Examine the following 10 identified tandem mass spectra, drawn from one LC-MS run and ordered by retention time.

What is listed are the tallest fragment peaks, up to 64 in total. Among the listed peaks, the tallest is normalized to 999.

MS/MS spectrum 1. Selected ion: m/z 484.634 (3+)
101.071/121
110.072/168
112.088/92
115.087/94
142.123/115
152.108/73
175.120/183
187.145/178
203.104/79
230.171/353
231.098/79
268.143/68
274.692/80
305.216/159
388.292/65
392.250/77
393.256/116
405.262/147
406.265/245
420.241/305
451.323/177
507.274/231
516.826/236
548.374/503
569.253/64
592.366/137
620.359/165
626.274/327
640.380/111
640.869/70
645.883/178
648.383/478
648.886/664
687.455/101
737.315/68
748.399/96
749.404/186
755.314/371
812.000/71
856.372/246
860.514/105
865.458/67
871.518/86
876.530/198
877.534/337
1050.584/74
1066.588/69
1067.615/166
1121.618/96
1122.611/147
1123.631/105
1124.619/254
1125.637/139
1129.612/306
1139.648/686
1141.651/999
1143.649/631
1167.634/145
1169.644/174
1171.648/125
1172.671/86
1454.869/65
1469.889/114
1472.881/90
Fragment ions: 451.323 is y1; 548.374 is y2; 274.692 is y2++; 516.826 is y6++; 420.241 is b1; 507.274 is b2; 620.359 is b3; 687.455 is y3-NH3; 392.250 is a1; 592.366 is a3; 101.071 is immonium Q; 112.088 is immonium R-NH3; 305.216 is cleaved tag
Peptide: (tmtpro)-DSIQRPK(tmtpro) [95%]
Mods: a TMTpro tag on the N-terminus and a TMTpro tag on K7
Theoretical neutral mass: 1450.8753 Da
Share of listed intensity explained: 19%
Residues the ladder does not order: Q4-R5

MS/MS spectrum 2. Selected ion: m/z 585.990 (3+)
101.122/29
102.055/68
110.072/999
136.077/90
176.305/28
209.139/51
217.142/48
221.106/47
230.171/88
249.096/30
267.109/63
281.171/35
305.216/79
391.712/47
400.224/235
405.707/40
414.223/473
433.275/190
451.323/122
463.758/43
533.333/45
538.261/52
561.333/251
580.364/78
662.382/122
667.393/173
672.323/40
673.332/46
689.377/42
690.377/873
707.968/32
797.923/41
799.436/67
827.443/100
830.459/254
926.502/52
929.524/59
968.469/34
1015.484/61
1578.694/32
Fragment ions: 451.323 is y1; 580.364 is y2; 667.393 is y3; 830.459 is y4; 929.524 is y5; 433.275 is b1; 561.333 is b2; 690.377 is b3; 827.443 is b4; 414.223 is b4++; 926.502 is b5; 463.758 is b5++; 405.707 is b4-NH3++; 533.333 is a2; 662.382 is a3; 799.436 is a4; 267.109 is internal-EH; 102.055 is immonium E; 110.072 is immonium H; 136.077 is immonium Y; 305.216 is cleaved tag
Peptide: (tmtpro)-QQEHVYSEK(tmtpro) [99%]
Mods: a TMTpro tag on the N-terminus and a TMTpro tag on K9
Theoretical neutral mass: 1754.9448 Da
Share of listed intensity explained: 81%
Residues the ladder does not order: none

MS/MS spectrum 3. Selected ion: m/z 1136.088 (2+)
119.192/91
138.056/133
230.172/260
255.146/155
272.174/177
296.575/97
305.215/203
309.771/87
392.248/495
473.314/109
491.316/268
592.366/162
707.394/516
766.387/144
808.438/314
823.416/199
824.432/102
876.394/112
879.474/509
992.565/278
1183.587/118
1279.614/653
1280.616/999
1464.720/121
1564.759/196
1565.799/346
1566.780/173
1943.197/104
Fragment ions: 272.174 is y2; 766.387 is y6; 823.416 is y7; 1279.614 is y12; 392.248 is b1; 491.316 is b2; 592.366 is b3; 707.394 is b4; 808.438 is b5; 879.474 is b6; 992.565 is b7; 255.146 is y2-NH3; 473.314 is b2-H2O; 305.215 is cleaved tag; 1280.616 is y12 M+1
Peptide: (tmtpro)-SVTDTALPGQSSGPFYSPR [99%]
Mods: a TMTpro tag on the N-terminus
Theoretical neutral mass: 2270.1504 Da
Share of listed intensity explained: 73%
Residues the ladder does not order: P8-S12, P14-S17, P18-R19

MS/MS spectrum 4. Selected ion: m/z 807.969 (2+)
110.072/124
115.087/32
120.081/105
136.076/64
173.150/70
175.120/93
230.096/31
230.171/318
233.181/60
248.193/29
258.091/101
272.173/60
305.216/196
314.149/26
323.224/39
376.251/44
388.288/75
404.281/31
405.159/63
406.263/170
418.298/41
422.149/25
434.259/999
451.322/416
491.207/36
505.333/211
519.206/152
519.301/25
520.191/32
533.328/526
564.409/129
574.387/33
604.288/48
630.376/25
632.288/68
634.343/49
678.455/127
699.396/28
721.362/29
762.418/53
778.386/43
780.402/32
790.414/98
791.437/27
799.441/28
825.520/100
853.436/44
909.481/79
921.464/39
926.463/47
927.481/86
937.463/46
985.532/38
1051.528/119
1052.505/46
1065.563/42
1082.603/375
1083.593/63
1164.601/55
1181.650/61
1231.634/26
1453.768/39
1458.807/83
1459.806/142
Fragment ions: 451.322 is y1; 564.409 is y2; 678.455 is y3; 825.520 is y4; 985.532 is y5; 1082.603 is y6; 1181.650 is y7; 434.259 is b1; 533.328 is b2; 630.376 is b3; 790.414 is b4; 937.463 is b5; 1051.528 is b6; 1164.601 is b7; 1065.563 is y6-NH3; 406.263 is a1; 505.333 is a2; 762.418 is a4; 909.481 is a5; 799.441 is p-NH3++; 230.096 is internal-PC(cam)-CO; 258.091 is internal-PC(cam); 405.159 is internal-PC(cam)F; 422.149 is internal-C(cam)FN; 519.206 is internal-PC(cam)FN; 632.288 is internal-PC(cam)FNI; 120.081 is immonium F; 305.216 is cleaved tag
Peptide: (tmtpro)-EVPC(cam)FNIK(tmtpro) [99%]
Mods: a TMTpro tag on the N-terminus, carbamidomethylation on C4 and a TMTpro tag on K8
Theoretical neutral mass: 1613.9096 Da
Share of listed intensity explained: 68%
Residues the ladder does not order: none

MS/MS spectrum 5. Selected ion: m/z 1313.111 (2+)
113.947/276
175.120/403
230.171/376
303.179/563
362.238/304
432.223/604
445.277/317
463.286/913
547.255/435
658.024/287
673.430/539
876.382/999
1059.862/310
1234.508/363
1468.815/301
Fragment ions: 175.120 is y1; 303.179 is y2; 432.223 is y3; 547.255 is y4; 876.382 is y7; 1234.508 is y10; 362.238 is b1; 463.286 is b2; 673.430 is b4; 445.277 is b2-H2O
Peptide: (tmtpro)-GTPLYGQPSWWGDAEEDEQR [90%]
Mods: a TMTpro tag on the N-terminus
Theoretical neutral mass: 2624.2104 Da
Share of listed intensity explained: 78%
Residues the ladder does not order: P3-L4, Y5-W10, W11-D13, A14-E16

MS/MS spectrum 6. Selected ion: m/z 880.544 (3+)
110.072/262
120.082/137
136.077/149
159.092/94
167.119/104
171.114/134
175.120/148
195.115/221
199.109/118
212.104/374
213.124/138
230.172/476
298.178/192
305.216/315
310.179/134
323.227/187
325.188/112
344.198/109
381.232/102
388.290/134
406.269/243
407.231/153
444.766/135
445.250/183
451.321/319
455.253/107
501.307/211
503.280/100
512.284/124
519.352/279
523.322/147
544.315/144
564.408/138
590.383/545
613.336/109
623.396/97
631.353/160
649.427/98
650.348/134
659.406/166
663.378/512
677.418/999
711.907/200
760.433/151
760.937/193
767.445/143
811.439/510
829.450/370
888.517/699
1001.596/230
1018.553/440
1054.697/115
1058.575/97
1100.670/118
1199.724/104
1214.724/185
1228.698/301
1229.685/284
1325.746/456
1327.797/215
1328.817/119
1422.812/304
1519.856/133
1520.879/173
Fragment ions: 451.321 is y1; 1054.697 is y4; 1214.724 is y5; 1327.797 is y6; 406.269 is b1; 519.352 is b2; 590.383 is b3; 677.418 is b4; 888.517 is b6; 1001.596 is b7; 1100.670 is b8; 1199.724 is b9; 659.406 is b4-H2O; 649.427 is a4; 325.188 is internal-PNI; 305.216 is cleaved tag
Peptide: (tmtpro)-TLASPNIVVILC(cam)GNK(tmtpro)K(tmtpro) [99%]
Mods: a TMTpro tag on the N-terminus, carbamidomethylation on C12, a TMTpro tag on K15 and a TMTpro tag on K16
Theoretical neutral mass: 2638.6026 Da
Share of listed intensity explained: 33%
Residues the ladder does not order: P5-N6, G13-K15

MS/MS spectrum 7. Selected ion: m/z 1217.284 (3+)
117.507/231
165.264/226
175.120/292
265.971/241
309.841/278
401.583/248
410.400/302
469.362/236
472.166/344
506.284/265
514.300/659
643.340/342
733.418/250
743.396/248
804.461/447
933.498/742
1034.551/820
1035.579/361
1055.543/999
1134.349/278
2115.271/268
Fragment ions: 175.120 is y1; 514.300 is y4; 643.340 is y5; 1055.543 is y9; 506.284 is b3; 733.418 is b5; 804.461 is b6; 933.498 is b7; 1034.551 is b8; 472.166 is internal-PSGDD
Peptide: (tmtpro)-SGGINAETPSGDDFSLSLVDTNLPSEVEPELR [90%]
Mods: a TMTpro tag on the N-terminus
Theoretical neutral mass: 3648.7967 Da
Share of listed intensity explained: 64%
Residues the ladder does not order: S1-G3, I4-N5, P9-L23, P24-V27, P29-L31

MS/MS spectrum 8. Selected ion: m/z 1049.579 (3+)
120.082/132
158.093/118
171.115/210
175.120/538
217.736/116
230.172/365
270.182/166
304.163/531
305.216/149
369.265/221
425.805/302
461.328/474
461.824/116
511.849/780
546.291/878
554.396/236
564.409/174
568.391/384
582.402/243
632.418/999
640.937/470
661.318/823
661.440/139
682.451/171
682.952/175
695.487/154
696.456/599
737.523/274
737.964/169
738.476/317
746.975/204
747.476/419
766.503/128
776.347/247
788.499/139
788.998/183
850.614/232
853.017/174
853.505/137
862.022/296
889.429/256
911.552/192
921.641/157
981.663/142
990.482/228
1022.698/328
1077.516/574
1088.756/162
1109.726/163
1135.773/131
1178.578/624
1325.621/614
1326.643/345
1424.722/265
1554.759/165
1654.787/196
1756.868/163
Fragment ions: 175.120 is y1; 304.163 is y2; 546.291 is y4; 661.318 is y5; 776.347 is y6; 889.429 is y7; 990.482 is y8; 1077.516 is y9; 1178.578 is y10; 1325.621 is y11; 1654.787 is y14; 737.523 is b1; 369.265 is b1++; 850.614 is b2; 425.805 is b2++; 921.641 is b3; 461.328 is b3++; 1022.698 is b4; 511.849 is b4++; 1135.773 is b5; 568.391 is b5++; 632.418 is b6++; 696.456 is b7++; 746.975 is b8++; 862.022 is b10++; 911.552 is b11++; 158.093 is y1-NH3; 737.964 is b8-H2O++; 788.499 is b9-H2O++; 788.998 is b9-NH3++; 853.017 is b10-H2O++; 853.505 is b10-NH3++; 120.082 is immonium F; 305.216 is cleaved tag
Peptide: (tmtpro)-K(tmtpro)IATIQQTTEVFTSTLDDLEER [99%]
Mods: a TMTpro tag on the N-terminus and a TMTpro tag on K1
Theoretical neutral mass: 3145.7004 Da
Share of listed intensity explained: 71%
Residues the ladder does not order: T9-E10, L19-E20

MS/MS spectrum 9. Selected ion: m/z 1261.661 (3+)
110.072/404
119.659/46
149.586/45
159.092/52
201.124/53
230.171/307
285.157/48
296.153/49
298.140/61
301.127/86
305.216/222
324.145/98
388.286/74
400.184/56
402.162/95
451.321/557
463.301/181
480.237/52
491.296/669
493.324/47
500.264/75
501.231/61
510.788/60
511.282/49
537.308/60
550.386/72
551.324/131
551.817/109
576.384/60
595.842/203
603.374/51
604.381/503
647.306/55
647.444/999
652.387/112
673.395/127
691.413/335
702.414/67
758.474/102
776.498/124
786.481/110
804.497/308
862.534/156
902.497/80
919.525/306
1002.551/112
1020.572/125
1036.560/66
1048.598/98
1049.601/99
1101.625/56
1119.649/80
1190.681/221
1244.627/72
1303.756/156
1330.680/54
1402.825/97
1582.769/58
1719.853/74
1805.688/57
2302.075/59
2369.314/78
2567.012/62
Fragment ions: 451.321 is y1; 550.386 is y2; 647.444 is y3; 862.534 is y5; 1048.598 is y7; 491.296 is b1; 604.381 is b2; 691.413 is b3; 804.497 is b4; 758.474 is y4-NH3; 673.395 is b3-H2O; 786.481 is b4-H2O; 1101.625 is b7-NH3; 463.301 is a1; 576.384 is a2; 776.498 is a4; 201.124 is internal-IS; 285.157 is internal-NAV; 296.153 is internal-HW-CO; 324.145 is internal-HW; 400.184 is internal-DNAV; 402.162 is internal-TDNA; 110.072 is immonium H; 159.092 is immonium W; 305.216 is cleaved tag; 1049.601 is y7 M+1
Peptide: (tmtpro)-WISLNTVALVTDNAVYHWSMEGESQPVK(tmtpro) [90%]
Mods: a TMTpro tag on the N-terminus and a TMTpro tag on K28
Theoretical neutral mass: 3781.9635 Da
Share of listed intensity explained: 62%
Residues the ladder does not order: N5-E21, G22-E23, S24-Q25

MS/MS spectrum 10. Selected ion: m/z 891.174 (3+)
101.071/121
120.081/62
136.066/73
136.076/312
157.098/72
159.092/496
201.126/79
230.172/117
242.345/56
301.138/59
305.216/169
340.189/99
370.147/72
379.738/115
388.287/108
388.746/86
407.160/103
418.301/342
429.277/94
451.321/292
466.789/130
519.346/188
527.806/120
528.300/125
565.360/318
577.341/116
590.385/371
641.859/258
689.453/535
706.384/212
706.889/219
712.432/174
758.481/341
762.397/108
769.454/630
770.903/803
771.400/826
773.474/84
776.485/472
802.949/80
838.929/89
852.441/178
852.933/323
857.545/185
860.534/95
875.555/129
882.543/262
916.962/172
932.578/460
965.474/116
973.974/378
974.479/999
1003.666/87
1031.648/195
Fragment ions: 451.321 is y1; 565.360 is y2; 712.432 is y3; 769.454 is y4; 882.543 is y5; 418.301 is b1; 519.346 is b2; 590.385 is b3; 689.453 is b4; 776.485 is b5; 875.555 is b6; 932.578 is b7; 1031.648 is b8; 758.481 is b5-H2O; 857.545 is b6-H2O; 157.098 is internal-VG; 101.071 is immonium Q; 120.081 is immonium F; 159.092 is immonium W; 305.216 is cleaved tag
Peptide: (tmtpro)-LTAVSVGVQGSGWGWLGFNK(tmtpro) [99%]
Mods: a TMTpro tag on the N-terminus and a TMTpro tag on K20
Theoretical neutral mass: 2670.4779 Da
Share of listed intensity explained: 46%
Residues the ladder does not order: Q9-W15

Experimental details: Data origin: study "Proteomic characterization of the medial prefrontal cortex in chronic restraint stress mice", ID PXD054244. In terms of species, the sample is from Mus musculus. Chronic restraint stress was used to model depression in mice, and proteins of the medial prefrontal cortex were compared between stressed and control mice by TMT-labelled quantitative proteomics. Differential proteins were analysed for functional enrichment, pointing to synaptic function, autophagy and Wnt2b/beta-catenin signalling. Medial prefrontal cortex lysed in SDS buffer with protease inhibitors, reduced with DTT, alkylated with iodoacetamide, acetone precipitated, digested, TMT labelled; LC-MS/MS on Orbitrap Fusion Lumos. Experimental condition: material: medial prefrontal cortex. Peptides were generated by digestion with trypsin. What were the spectra measured on? Orbitrap Fusion Lumos.